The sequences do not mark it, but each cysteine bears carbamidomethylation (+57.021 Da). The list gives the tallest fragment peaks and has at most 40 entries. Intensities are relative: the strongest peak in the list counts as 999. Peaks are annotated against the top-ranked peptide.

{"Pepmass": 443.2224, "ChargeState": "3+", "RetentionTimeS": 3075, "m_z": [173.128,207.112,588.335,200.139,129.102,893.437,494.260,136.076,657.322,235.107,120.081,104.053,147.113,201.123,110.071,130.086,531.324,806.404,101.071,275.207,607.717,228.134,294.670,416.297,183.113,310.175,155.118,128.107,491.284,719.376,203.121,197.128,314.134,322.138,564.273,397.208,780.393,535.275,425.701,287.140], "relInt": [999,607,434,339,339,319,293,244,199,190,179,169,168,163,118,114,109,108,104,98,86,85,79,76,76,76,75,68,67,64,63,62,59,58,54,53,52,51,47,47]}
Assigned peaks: 147.113 y1; 275.207 y2; 491.284 y4; 588.335 y5; 294.670 y5²⁺; 719.376 y6; 806.404 y7; 893.437 y8; 564.273 y10²⁺; 201.123 b2; 129.102 y1-H2O; 130.086 y1-NH3; 183.113 b2-H2O; 173.128 a2; 207.112 int(SF-CO); 235.107 int(SF); 314.134 int(PSE); 322.138 int(SFS); 104.053 immonium M; 120.081 immonium F
Candidate: TVSFSSMPSEKK, 0.99
PTMs: none | Formula: C57H94N14O20S | Mass error: -2.7 ppm | Matched intensity: 66% | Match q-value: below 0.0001 | Protein match: Inactive phospholipase C-like protein 1 (PLCL1, Q15111) | Neutral mass: 1326.645 Da | Stretches of unproven order: T1-V2, S3-F4, S9-E10

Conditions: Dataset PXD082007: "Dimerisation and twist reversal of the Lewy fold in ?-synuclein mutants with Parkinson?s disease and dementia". Sample: Homo sapiens. Sample details: material: brain; extract: sarkosyl-insoluble fraction; clinical group: Parkinson's disease; method: label-free LC-MS/MS, Q Exactive Plus. Enzyme used for proteolysis: trypsin. Note that fragmentation was by HCD.